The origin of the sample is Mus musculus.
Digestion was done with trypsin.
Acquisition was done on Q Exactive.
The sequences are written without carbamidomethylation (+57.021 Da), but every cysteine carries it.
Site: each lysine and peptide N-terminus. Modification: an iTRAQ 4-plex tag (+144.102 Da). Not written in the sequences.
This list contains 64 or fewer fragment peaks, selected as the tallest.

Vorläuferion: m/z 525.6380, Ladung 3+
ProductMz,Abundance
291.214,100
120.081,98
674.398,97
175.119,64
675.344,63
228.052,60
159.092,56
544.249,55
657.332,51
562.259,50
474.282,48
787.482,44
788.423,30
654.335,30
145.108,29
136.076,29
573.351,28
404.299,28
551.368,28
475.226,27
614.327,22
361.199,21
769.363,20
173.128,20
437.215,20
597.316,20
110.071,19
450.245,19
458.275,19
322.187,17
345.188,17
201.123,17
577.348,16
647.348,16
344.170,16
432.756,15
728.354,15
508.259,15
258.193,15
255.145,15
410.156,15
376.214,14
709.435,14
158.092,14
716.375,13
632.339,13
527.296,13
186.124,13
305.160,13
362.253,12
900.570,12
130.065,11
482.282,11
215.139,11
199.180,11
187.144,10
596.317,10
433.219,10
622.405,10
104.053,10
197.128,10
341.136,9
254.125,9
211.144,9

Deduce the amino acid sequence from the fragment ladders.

The neutral mass calculated from the precursor m/z 525.6380 and charge 3+ is 1573.892 Da.

Take water plus a proton (19.018) as the start and read the y series from the C-terminus:
y1 175.119: +156.101 = R
y2 361.199: +186.080 = W
y3 474.282: +113.083 = L/I
y4 573.351: +99.069 = V
y5 674.398: +101.047 = T
y6 787.482: +113.084 = L/I
y7 900.570: +113.088 = L/I
Subtract the last y ion from the whole peptide (MH+): 674.33 = a gap, not read here

b ladder, starting at 1.007 for a proton, read from the N-terminus:
b 475.226: +474.219 = a gap, not read here
b 562.259: +87.033 = S
b 675.344: +113.085 = L/I
b 788.423: +113.079 = L/I

Putting the steps together: [474.219 Da]SLLLTVLWR. This is not a full sequence. I and L are not distinguished.

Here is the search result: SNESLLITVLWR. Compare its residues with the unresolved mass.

474.219: [iTRAQ4plex]-SNE, 474.220 by calculation
The peptide's calculated mass is 1573.895 Da.

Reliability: 0.99
Peaks accounted for: whole tag = 145.108; y1-NH3+ = 158.092; immonium W = 159.092; internal SL-CO = 173.128; y1+ = 175.119; internal IT-CO = 187.144; internal IT-H2O = 197.128; internal SL = 201.123; internal IT = 215.139; y2-NH3+ = 344.170; y2+ = 361.199; y3+ = 474.282; b3+ = 475.226; b4-H2O+ = 544.249; b4+ = 562.259; y4+ = 573.351; a5+ = 647.348; b5-H2O+ = 657.332; y5+ = 674.398; b5+ = 675.344; y6+ = 787.482; b6+ = 788.423; y7+ = 900.570